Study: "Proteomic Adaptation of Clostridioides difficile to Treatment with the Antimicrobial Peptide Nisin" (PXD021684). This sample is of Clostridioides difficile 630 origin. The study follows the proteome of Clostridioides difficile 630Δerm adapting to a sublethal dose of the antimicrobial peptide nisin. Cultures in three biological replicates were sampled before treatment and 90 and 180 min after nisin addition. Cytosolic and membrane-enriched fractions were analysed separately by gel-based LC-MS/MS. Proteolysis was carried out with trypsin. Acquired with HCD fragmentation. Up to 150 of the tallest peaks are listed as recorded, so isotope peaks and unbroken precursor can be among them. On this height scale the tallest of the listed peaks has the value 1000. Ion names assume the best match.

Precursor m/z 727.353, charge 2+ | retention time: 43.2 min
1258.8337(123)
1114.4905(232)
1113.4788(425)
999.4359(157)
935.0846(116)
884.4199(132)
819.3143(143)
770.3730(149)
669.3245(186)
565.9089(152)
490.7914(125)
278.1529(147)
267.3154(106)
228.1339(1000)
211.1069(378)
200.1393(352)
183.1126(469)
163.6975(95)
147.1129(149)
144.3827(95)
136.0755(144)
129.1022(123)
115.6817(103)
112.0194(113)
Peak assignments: 147.1129 y1 +K | 278.1529 y2 +M | 669.3245 y5 +YDI | 770.3730 y6 +T | 884.4199 y7 +N | 999.4359 y8 +D | 1113.4788 y9 +N | 228.1339 b2 +LN | 129.1022 y1-H2O | 211.1069 b2-NH3 | 200.1393 a2 | 136.0755 immonium Y | 1114.4905 y9 iso1
Peptide call: LNLNDNTYDIMK [99%]
Modifications: none | Chemical formula: C62H100N16O22S | Explained intensity: 69% | Bonds covered: 8 of 11 | From protein: Membrane protein (CD630_12840, Q18BE5) | Protein's organism: Clostridioides difficile